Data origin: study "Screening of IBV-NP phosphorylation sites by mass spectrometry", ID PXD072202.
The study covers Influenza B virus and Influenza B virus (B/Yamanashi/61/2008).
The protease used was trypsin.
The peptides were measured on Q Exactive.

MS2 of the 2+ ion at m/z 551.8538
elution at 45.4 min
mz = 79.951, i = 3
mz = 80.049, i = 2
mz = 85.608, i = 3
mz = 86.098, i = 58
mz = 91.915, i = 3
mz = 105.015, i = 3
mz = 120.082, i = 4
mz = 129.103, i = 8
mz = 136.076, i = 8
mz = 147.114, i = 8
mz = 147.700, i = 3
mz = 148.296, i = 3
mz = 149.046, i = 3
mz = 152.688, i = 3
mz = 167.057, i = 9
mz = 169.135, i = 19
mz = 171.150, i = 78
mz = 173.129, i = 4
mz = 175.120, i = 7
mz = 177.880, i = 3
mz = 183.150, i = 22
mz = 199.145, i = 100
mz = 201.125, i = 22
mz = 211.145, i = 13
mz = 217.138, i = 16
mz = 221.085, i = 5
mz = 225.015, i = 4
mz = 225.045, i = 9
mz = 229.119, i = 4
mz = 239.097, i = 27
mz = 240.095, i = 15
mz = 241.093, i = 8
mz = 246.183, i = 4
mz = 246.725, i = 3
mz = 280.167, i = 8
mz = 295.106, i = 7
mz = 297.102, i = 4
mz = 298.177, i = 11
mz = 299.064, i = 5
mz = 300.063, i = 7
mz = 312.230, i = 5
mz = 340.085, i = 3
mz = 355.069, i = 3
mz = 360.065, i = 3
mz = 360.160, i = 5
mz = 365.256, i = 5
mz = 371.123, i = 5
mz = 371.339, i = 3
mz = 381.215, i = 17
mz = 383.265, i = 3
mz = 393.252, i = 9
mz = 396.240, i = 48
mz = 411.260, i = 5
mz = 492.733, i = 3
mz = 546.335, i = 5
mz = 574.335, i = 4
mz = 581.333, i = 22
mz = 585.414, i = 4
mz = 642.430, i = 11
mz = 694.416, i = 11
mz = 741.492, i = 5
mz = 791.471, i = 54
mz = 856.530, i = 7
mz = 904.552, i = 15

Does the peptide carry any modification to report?
Nope.

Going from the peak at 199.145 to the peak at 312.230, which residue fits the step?
With a residue mass of 113.084, leucine or isoleucine (L/I) matches the gap of 113.085.

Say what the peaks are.
m/z 147.114: y1 +K
m/z 381.215: y3 +YA
m/z 581.333: y5 +SI
m/z 694.416: y6 +I
m/z 791.471: y7 +P
m/z 396.240: y7^2
m/z 904.552: y8 +L
m/z 199.145: b2 +VV
m/z 312.230: b3 +L
m/z 129.103: y1-H2O
m/z 201.125: y2-NH3
m/z 171.150: a2
m/z 183.150: internal-LP-CO
m/z 211.145: internal-LP
m/z 280.167: internal-PIS-H2O
m/z 298.177: internal-PIS
m/z 411.260: internal-LPIS
m/z 86.098: immonium L/I
m/z 136.076: immonium Y

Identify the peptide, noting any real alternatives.
VVLPISIYAK [99%]

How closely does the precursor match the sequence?
The mass error is +12.0 ppm, as the calculated m/z is 551.8472.

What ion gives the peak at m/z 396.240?
m/z 396.240 corresponds to y7^2, i.e. the last 7 residues (PISIYAK), charge 2+.

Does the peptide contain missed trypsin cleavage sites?
No missed sites.

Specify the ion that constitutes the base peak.
The peak at m/z 199.145 is b2: the first 2 residues (VV), charge 1+.